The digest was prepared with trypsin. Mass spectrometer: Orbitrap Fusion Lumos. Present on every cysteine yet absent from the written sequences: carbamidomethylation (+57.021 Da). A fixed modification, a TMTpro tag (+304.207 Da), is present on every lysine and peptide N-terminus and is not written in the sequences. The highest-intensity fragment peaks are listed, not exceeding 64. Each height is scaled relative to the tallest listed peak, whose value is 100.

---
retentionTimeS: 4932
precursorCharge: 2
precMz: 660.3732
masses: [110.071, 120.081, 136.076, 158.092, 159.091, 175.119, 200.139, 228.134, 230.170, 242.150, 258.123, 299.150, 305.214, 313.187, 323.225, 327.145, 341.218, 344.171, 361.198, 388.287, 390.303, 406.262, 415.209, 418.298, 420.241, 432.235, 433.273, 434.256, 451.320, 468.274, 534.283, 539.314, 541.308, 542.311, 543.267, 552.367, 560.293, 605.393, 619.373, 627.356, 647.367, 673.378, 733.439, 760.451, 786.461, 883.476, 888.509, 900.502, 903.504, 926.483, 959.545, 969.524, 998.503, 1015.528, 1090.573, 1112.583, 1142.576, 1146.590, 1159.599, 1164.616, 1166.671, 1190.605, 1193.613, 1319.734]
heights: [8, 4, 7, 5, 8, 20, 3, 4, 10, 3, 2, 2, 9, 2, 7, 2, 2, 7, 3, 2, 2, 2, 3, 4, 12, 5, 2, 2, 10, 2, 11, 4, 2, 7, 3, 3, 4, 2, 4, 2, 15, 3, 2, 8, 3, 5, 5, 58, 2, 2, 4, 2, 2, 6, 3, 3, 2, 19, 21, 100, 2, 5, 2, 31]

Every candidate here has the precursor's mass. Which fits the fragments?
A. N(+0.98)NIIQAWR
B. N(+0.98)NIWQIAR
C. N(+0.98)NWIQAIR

(A)
b and y ions matched: 13 for A, 7 for B and 5 for C.

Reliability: confident
Fragment ions: 158.092 y1-NH3, 159.091 immonium W, 175.119 y1, 305.214 cleaved tag, 313.187 internal IQA, 341.218 internal NII, 344.171 y2-NH3, 361.198 y2, 415.209 y3-NH3, 420.241 b1, 432.235 y3, 534.283 b2, 543.267 y4-NH3, 560.293 y4, 619.373 a3, 647.367 b3, 673.378 y5, 760.451 b4, 786.461 y6, 883.476 y7-NH3, 888.509 b5, 900.502 y7, 959.545 b6, 1319.734 prec